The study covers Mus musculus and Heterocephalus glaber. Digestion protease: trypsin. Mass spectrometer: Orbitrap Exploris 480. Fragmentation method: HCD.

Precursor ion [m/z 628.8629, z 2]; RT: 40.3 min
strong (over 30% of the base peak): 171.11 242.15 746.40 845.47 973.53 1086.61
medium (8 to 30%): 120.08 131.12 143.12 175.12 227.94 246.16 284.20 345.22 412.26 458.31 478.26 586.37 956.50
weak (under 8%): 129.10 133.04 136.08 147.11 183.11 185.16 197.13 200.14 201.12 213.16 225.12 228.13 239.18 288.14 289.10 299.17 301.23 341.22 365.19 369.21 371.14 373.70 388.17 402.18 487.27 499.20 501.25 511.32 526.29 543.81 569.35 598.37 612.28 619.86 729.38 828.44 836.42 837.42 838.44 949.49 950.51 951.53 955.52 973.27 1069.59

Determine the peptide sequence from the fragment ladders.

The precursor ion at m/z 628.8629 carries charge 2+, so its neutral mass is 1255.711 Da.

We read the y series from the C-terminus, starting from water plus a proton (19.018):
y1 175.12: +156.10 = R
y2 246.16: +71.04 = A
y3 345.22: +99.06 = V
y4 458.31: +113.09 = L/I
y5 586.37: +128.06 = Q
y6 746.40: +160.03 = C(+57.02)
y7 845.47: +99.07 = V
y8 973.53: +128.06 = Q
y9 1086.61: +113.08 = L/I
Difference between MH+ and the last y ion: 170.11 = possibly A + V, or G + L/I (order not shown)

b ladder from the N-terminus, baseline proton = 1.007:
b2 171.11: +170.10 = possibly A + V, or G + L/I (order not shown)
b3 284.20: +113.09 = L/I
b4 412.26: +128.06 = Q
b5 511.32: +99.06 = V

Reading, N- to C-terminus: (170.10 Da)LQVC(+57.02)QLVAR (unresolved stretches are given as masses). L = Leu or Ile.

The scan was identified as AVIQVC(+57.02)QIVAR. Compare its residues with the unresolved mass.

AV weighs 170.106, for the gap of 170.10.
Its calculated mass is 1255.707 Da, and the precursor gives 1255.711.

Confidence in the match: 0.99
Fragment matches: imm. C(cam) at 133.04 | a2 at 143.12 | b2 at 171.11 | y1 at 175.12 | int VI-CO at 185.16 | int QV-CO at 200.14 | int VI at 213.16 | int QV at 228.13 | int IQ at 242.15 | y2 at 246.16 | b3 at 284.20 | int C(+57.02)Q at 289.10 | int VIQ at 341.22 | y3 at 345.22 | y6-NH3²⁺ at 365.19 | y6²⁺ at 373.70 | int QVC(+57.02) at 388.17 | int C(+57.02)QI at 402.18 | b4 at 412.26 | y4 at 458.31 | y8²⁺ at 487.27 | int IQVC(+57.02) at 501.25 | b5 at 511.32 | y9²⁺ at 543.81 | y5-NH3 at 569.35 | y5 at 586.37 | prec-H2O²⁺ at 619.86 | y6-NH3 at 729.38 | y6 at 746.40 | y7-NH3 at 828.44 | y7 at 845.47 | y8-NH3 at 956.50 | y8 at 973.53 | y9-NH3 at 1069.59 | y9 at 1086.61